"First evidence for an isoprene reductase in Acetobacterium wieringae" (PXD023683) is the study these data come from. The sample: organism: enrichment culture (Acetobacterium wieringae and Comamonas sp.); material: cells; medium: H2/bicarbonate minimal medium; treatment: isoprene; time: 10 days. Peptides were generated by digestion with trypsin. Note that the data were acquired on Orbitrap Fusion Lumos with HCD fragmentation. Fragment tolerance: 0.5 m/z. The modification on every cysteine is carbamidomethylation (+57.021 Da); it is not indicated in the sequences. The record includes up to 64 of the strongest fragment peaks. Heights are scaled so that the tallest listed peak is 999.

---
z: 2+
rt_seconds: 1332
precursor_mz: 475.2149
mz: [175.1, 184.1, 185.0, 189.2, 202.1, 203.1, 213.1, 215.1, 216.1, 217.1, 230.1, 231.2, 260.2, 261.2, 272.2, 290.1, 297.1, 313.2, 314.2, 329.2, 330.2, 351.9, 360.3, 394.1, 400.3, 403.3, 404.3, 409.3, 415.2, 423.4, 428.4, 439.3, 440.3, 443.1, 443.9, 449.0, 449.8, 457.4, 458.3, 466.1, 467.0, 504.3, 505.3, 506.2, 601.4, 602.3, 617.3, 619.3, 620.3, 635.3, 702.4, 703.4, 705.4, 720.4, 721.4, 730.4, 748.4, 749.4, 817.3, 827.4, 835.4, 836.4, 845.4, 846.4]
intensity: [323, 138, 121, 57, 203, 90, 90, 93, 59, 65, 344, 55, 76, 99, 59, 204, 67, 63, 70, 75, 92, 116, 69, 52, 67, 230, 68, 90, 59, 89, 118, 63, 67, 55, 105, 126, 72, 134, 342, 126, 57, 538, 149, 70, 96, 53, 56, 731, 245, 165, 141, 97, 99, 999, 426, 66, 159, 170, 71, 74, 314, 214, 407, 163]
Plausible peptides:
* NDTDTLDR	confident, 99%
Elemental formula: C36H60N12O18
Monoisotopic mass: 948.4149 Da
Matched intensity: 54%
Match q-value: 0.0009
Measured neutral mass: 948.415 Da
Peak identities: 175.1 y(1); 202.1 a(2); 213.1 b(2)-NH3; 230.1 b(2); 272.2 y(2)-H2O; 290.1 y(2); 313.2 b(3)-H2O; 314.2 b(3)-NH3; 403.3 y(3); 404.3 y(3) isotope; 504.3 y(4); 505.3 y(4) isotope; 619.3 y(5); 620.3 y(5) isotope; 702.4 y(6)-H2O; 720.4 y(6); 721.4 y(6) isotope; 835.4 y(7); 836.4 y(7) isotope